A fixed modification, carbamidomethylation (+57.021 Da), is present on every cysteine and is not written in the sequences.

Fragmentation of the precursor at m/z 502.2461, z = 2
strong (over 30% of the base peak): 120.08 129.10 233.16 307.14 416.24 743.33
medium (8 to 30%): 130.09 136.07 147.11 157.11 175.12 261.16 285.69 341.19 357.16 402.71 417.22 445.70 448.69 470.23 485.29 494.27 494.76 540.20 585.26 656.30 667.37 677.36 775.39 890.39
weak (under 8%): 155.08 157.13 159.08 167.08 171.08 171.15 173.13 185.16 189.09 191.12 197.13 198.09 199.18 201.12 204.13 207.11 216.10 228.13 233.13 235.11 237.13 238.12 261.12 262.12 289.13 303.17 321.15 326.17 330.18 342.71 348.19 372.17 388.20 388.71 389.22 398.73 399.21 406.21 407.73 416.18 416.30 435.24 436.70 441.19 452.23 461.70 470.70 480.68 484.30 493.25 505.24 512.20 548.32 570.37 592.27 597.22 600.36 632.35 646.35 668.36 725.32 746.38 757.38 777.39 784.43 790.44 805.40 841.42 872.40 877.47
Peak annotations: 147.11: y1 +K | 204.13: y2 +G | 341.19: y3 +H | 470.23: y4 +E | 585.26: y5 +D | 656.30: y6 +A | 743.33: y7 +S | 372.17: y7++ | 890.39: y8 +F | 445.70: y8++ | 261.16: b2 +LF | 348.19: b3 +S | 129.10: y1-H2O | 130.09: y1-NH3 | 452.23: y4-H2O | 725.32: y7-H2O | 872.40: y8-H2O | 436.70: y8-H2O++ | 330.18: b3-H2O | 233.16: a2 | 493.25: p-H2O++ | 120.08: imm(F)
Best hit: LFSADEHGK
Assignment confidence: 0.99
Competing matches: none found
PTMs: none | Calculated mass: 1002.4771 Da | Bonds covered: 8 of 8 | Source protein: WD repeat and FYVE domain-containing protein 2 (wdfy-2, Q18964) | Location: 262-270 | Species: Caenorhabditis elegans | Residues whose order the peaks leave open: none

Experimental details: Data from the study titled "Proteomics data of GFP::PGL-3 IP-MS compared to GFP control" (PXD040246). Taxonomy: Caenorhabditis elegans. Conditions of this sample: material: embryos; treatment: heat stress (26 °C); extract: GFP-Trap immunoprecipitation. Digestion was done with trypsin. Fragmentation by HCD; spectra measured on Orbitrap Exploris 480.